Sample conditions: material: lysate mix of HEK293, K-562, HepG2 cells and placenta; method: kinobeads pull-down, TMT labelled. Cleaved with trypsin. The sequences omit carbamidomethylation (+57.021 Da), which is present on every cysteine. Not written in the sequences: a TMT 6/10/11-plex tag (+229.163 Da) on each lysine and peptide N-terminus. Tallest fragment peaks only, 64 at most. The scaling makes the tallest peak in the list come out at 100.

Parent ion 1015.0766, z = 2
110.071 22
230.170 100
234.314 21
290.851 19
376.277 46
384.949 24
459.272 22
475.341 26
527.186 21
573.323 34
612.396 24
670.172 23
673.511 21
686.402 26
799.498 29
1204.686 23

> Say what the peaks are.
intact tag at 230.170 | y1 at 376.277 | b3 at 573.323 | b5 at 799.498 | b4 at 686.402 | y2 at 475.341 | y3 at 612.396 | b2 at 459.272 | Imm-H at 110.071

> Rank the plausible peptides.
TQNILLDNEFHVK (99%)

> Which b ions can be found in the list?
b2, b3, b4 and b5.